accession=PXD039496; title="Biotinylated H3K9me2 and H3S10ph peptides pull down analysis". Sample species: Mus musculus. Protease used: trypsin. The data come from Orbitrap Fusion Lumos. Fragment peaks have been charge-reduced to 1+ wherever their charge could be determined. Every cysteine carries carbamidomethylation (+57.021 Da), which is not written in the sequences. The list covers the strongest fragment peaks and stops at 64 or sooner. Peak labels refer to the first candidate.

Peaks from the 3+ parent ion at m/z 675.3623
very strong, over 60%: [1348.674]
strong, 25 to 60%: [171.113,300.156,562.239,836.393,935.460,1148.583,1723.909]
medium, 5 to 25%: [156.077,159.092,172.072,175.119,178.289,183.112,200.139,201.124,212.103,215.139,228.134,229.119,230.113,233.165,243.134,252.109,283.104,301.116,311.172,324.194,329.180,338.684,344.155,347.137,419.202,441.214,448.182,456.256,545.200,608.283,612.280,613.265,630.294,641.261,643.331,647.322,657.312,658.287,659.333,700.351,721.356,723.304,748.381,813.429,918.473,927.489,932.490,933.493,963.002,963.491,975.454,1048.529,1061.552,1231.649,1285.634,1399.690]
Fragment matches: 175.119 y1 | 338.684 y5++ | 933.493 y8 | 1061.552 y9 | 1148.583 y10 | 1285.634 y11 | 643.331 y11++ | 1399.690 y12 | 700.351 y12++ | 813.429 y14++ | 927.489 y16++ | 963.002 y17++ | 171.113 b2 | 300.156 b3 | 659.333 y5-NH3 | 748.381 y13-NH3++ | 918.473 y16-H2O++ | 1231.649 b12-H2O | 159.092 imm. W
Putative peptide: VAEVLINHSQASVPAWFR
Match probability: 0.99
Could also be: none close
Modified residues: none; Calculated mass: 2023.0639 Da; Mass error: +0.6 ppm; Matched intensity: 33%; Bond coverage: 11 of 17; Protein: URB2 ribosome biogenesis 2 homolog (S. cerevisiae) (Urb2, E9Q7L1); Residues: 393-410; Taxon: Mus musculus; Measured neutral mass: 2023.065 Da